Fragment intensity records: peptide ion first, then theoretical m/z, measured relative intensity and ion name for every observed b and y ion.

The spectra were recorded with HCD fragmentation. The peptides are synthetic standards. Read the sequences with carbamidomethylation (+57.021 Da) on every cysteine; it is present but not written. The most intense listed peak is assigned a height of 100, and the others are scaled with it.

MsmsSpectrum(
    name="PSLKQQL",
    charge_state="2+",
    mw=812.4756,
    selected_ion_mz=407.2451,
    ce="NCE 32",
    ms2=[
    (132.102,80,"y1"),
    (185.092,100,"b2"),
    (260.160,18,"y2"),
    (277.668,7,"b5^2"),
    (298.176,55,"b3"),
    (315.203,44,"y5^2"),
    (341.698,8,"b6^2"),
    (388.219,28,"y3"),
    (426.271,35,"b4"),
    (516.314,94,"y4"),
    (554.330,49,"b5"),
    (629.398,37,"y5"),
    (682.388,30,"b6"),
    (716.430,94,"y6")
]
)

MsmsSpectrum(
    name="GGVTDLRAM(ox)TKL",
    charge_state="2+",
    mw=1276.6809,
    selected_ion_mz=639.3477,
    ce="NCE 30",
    ms2=[
    (214.119,67,"b3"),
    (260.197,50,"y2"),
    (315.166,33,"b4"),
    (361.245,17,"y3"),
    (424.755,17,"y7^2"),
    (430.193,17,"b5"),
    (532.792,100,"y9^2"),
    (573.800,33,"b11^2"),
    (579.317,17,"y5"),
    (582.326,33,"y10^2"),
    (610.837,17,"y11^2"),
    (699.378,33,"b7"),
    (735.418,17,"y6"),
    (770.416,17,"b8"),
    (848.502,33,"y7"),
    (917.451,67,"b9"),
    (963.529,33,"y8"),
    (1018.499,67,"b10"),
    (1064.577,50,"y9")
]
)

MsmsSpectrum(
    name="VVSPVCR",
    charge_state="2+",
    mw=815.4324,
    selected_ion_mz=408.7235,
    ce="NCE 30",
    ms2=[
    (175.119,6,"y1"),
    (199.144,24,"b2"),
    (266.139,22,"y4^2"),
    (286.176,3,"b3"),
    (309.655,8,"y5^2"),
    (335.150,4,"y2"),
    (434.218,8,"y3"),
    (531.271,29,"y4"),
    (618.303,100,"y5"),
    (717.371,11,"y6")
]
)

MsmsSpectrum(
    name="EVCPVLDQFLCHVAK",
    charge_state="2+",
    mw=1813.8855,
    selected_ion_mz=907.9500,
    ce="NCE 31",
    ms2=[
    (147.113,10,"y1"),
    (218.150,15,"y2"),
    (229.118,19,"b2"),
    (389.149,17,"b3"),
    (454.277,25,"y4"),
    (585.270,13,"b5"),
    (614.308,19,"y5"),
    (713.879,38,"y12^2"),
    (727.392,22,"y6"),
    (793.895,29,"y13^2"),
    (874.460,10,"y7"),
    (1002.519,23,"y8"),
    (1117.546,58,"y9"),
    (1230.630,52,"y10"),
    (1329.698,13,"y11"),
    (1426.751,100,"y12"),
    (1586.782,11,"y13")
]
)

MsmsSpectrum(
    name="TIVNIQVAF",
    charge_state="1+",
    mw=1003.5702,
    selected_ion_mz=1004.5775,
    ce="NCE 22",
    ms2=[
    (428.250,21,"b4"),
    (464.250,23,"y4"),
    (541.334,46,"b5"),
    (577.334,4,"y5"),
    (669.393,43,"b6"),
    (691.377,7,"y6"),
    (768.461,100,"b7"),
    (790.446,10,"y7"),
    (839.499,47,"b8")
]
)

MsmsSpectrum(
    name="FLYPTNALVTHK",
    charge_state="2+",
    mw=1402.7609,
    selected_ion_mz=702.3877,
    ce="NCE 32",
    ms2=[
    (147.113,17,"y1"),
    (261.160,86,"b2"),
    (284.172,10,"y2"),
    (385.219,19,"y3"),
    (424.223,5,"b3"),
    (442.253,5,"y8^2"),
    (484.288,10,"y4"),
    (490.780,49,"y9^2"),
    (572.311,39,"y10^2"),
    (597.372,9,"y5"),
    (668.409,7,"y6"),
    (782.452,13,"y7"),
    (883.500,21,"y8"),
    (980.552,100,"y9"),
    (1143.616,21,"y10")
]
)

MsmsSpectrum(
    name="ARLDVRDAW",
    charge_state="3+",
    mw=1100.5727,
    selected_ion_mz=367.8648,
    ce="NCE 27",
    ms2=[
    (205.097,10,"y1"),
    (228.146,4,"b2"),
    (323.669,2,"y5^2"),
    (341.230,2,"b3"),
    (356.217,5,"b6^2"),
    (413.730,100,"b7^2"),
    (449.249,38,"b8^2"),
    (456.257,71,"b4"),
    (547.262,6,"y4"),
    (555.325,2,"b5"),
    (646.331,2,"y5")
]
)

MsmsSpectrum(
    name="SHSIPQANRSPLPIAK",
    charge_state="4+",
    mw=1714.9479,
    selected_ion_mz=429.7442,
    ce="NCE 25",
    ms2=[
    (147.113,8,"y1"),
    (214.647,27,"y4^2"),
    (218.150,22,"y2"),
    (225.098,13,"b2"),
    (261.637,5,"b5^2"),
    (312.130,9,"b3"),
    (325.666,12,"b6^2"),
    (331.174,5,"b9^3"),
    (331.234,8,"y3"),
    (360.184,24,"b10^3"),
    (361.185,5,"b7^2"),
    (363.231,8,"y7^2"),
    (425.214,48,"b4"),
    (428.287,100,"y4"),
    (430.230,36,"b12^3"),
    (431.254,21,"y12^3"),
    (496.257,4,"b9^2"),
    (522.267,12,"b5"),
    (533.822,65,"y10^2"),
    (539.773,68,"b10^2"),
    (588.299,6,"b11^2"),
    (597.851,15,"y11^2"),
    (644.841,15,"b12^2"),
    (646.378,7,"y12^2"),
    (650.326,5,"b6"),
    (725.456,18,"y7")
]
)

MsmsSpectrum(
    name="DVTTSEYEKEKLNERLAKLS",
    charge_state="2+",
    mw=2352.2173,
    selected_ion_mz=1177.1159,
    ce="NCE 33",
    ms2=[
    (215.103,44,"b2"),
    (316.150,37,"b3"),
    (347.229,15,"y3"),
    (417.198,13,"b4"),
    (531.350,8,"y5"),
    (633.273,17,"b6"),
    (687.451,44,"y6"),
    (714.930,8,"y12^2"),
    (779.452,10,"y13^2"),
    (796.336,13,"b7"),
    (816.494,17,"y7"),
    (860.983,35,"y14^2"),
    (911.945,12,"b15^2"),
    (925.505,19,"y15^2"),
    (930.537,64,"y8"),
    (968.487,17,"b16^2"),
    (969.021,44,"y16^2"),
    (1004.005,19,"b17^2"),
    (1019.544,40,"y17^2"),
    (1043.621,74,"y9"),
    (1068.053,100,"b18^2"),
    (1070.068,76,"y18^2"),
    (1119.602,64,"y19^2"),
    (1124.595,98,"b19^2"),
    (1171.716,80,"y10"),
    (1182.516,39,"b10"),
    (1300.758,57,"y11"),
    (1310.611,17,"b11"),
    (1428.853,25,"y12"),
    (1557.896,8,"y13")
]
)

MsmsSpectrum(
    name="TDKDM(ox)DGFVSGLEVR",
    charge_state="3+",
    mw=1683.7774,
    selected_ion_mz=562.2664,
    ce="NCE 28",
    ms2=[
    (175.119,3,"y1"),
    (217.082,3,"b2"),
    (258.661,2,"y4^2"),
    (274.187,9,"y2"),
    (330.687,6,"y6^2"),
    (361.637,1,"b6^2"),
    (380.222,3,"y7^2"),
    (390.147,6,"b7^2"),
    (403.230,9,"y3"),
    (460.204,1,"b4"),
    (463.682,7,"b8^2"),
    (513.216,2,"b9^2"),
    (516.314,9,"y4"),
    (556.732,3,"b10^2"),
    (573.336,35,"y5"),
    (607.239,2,"b5"),
    (660.367,100,"y6"),
    (722.266,3,"b6"),
    (734.859,2,"y13^2"),
    (759.436,23,"y7"),
    (779.288,12,"b7"),
    (792.372,1,"y14^2"),
    (906.504,2,"y8"),
    (926.356,33,"b8"),
    (1025.424,5,"b9")
]
)

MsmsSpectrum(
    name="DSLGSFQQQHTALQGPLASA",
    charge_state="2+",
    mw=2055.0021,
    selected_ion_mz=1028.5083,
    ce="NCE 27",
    ms2=[
    (177.087,5,"y2"),
    (203.066,4,"b2"),
    (248.124,7,"y3"),
    (316.150,3,"b3"),
    (373.172,10,"b4"),
    (458.261,60,"y5"),
    (460.204,8,"b5"),
    (515.282,100,"y6"),
    (607.272,6,"b6"),
    (643.341,36,"y7"),
    (650.799,16,"b12^2"),
    (661.347,3,"y13^2"),
    (707.341,10,"b13^2"),
    (735.331,11,"b7"),
    (756.425,17,"y8"),
    (771.371,22,"b14^2"),
    (799.882,67,"b15^2"),
    (827.462,2,"y9"),
    (848.408,30,"b16^2"),
    (863.389,9,"b8"),
    (870.937,5,"y17^2"),
    (904.950,39,"b17^2"),
    (927.479,4,"y18^2"),
    (940.469,38,"b18^2"),
    (983.984,17,"b19^2"),
    (991.448,7,"b9"),
    (1065.569,10,"y11"),
    (1128.507,10,"b10"),
    (1193.627,6,"y12"),
    (1229.555,11,"b11"),
    (1300.592,22,"b12"),
    (1321.686,5,"y13"),
    (1413.676,29,"b13"),
    (1449.745,3,"y14"),
    (1541.734,15,"b14"),
    (1598.756,2,"b15")
]
)

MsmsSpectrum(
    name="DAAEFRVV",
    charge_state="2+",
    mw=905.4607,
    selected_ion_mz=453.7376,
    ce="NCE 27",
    ms2=[
    (118.086,4,"y1"),
    (187.071,67,"b2"),
    (217.155,2,"y2"),
    (258.108,16,"b3"),
    (360.706,3,"y6^2"),
    (373.256,9,"y3"),
    (387.151,3,"b4"),
    (520.324,78,"y4"),
    (649.367,71,"y5"),
    (690.321,4,"b6"),
    (720.404,100,"y6"),
    (789.389,2,"b7"),
    (791.441,1,"y7")
]
)